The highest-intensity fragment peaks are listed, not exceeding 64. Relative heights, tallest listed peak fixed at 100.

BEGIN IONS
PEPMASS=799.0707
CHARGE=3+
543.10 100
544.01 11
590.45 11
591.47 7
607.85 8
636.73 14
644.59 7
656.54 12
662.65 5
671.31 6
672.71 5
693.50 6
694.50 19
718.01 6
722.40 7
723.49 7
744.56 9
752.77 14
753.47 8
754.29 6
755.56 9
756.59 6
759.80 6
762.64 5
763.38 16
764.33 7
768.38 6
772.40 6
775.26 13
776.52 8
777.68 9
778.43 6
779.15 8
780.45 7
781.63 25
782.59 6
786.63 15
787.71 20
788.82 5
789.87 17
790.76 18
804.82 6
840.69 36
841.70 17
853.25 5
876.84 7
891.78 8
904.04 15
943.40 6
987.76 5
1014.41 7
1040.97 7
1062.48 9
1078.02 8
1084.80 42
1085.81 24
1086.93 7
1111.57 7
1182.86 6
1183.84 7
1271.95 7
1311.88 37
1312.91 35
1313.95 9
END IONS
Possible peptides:
* VAAQGYTLSYQEPM[Oxidation]PVEQLVR, confident
Monoisotopic mass: 2394.1889 Da
Backbone bonds with an ion: 8 of 20
Taxon: Selaginella moellendorffii
Neutral mass: 2394.190 Da
Stretches of unproven order: V1-Y6, L8-S9, Y10-Q11, P15-V16, E17-R21
What each peak is: y9^2 = 543.10; b6 = 590.45; y5 = 644.59; b12^2 = 656.54; a8 = 776.52; b8-18 = 786.63; y13-18^2 or b8-17 = 787.71; y7 = 840.69; y7 M+1 = 841.70; y14^2 = 853.25; b9 = 891.78; y8 = 987.76; y9 = 1084.80; y9 M+1 = 1085.81; b11 = 1182.86; b12 = 1311.88; b12 M+1 = 1312.91

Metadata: The sample derives from Selaginella moellendorffii. Sample details: run type: fraction series; material: green tissue; extract: native protein extract, size exclusion chromatography; fraction: SEC fraction 12. For digestion, trypsin was used. Instrument = Orbitrap Fusion Lumos. Fragment tolerance: 0.5 m/z.